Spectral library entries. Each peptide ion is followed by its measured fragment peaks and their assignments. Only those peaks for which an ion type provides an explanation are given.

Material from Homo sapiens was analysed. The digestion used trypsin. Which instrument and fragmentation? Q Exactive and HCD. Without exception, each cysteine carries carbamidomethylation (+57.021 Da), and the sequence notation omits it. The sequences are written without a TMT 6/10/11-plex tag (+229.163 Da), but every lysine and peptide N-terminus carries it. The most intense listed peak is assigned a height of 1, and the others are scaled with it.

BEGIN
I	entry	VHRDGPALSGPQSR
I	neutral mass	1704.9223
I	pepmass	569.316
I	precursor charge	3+
# Ion m/z|Height|label
155.081|0.05|int. GP
158.092|0.12|y1-NH3
175.119|0.61|y1
226.119|0.23|int. PQ
230.170|0.68|whole tag
245.124|0.08|y2-NH3
283.140|0.07|int. GPQ
301.243|0.28|a1
303.190|0.14|b3-NH3++
329.238|0.35|b1
360.702|0.14|b4-NH3++
369.216|0.38|b4++
389.213|0.37|b5-NH3++
397.727|0.08|b5++
437.740|0.54|b6-NH3++
446.253|0.10|b6++
466.299|0.14|b2
470.235|0.07|y4-NH3
473.258|0.29|b7-NH3++
481.772|0.35|b7++
487.261|0.29|y4
538.312|0.45|b8++
544.283|0.32|y5
563.311|0.29|p-H2O+++
581.828|0.15|b9++
610.339|0.73|b10++
631.314|1.00|y6
689.351|0.14|y13++
720.397|0.11|b4-NH3
722.898|0.15|b12++
744.402|0.47|y7
815.433|0.26|y8
912.486|0.26|y9
969.506|0.74|y10
1084.535|0.28|y11
1223.610|0.11|y12-NH3
END
How sure: 0.99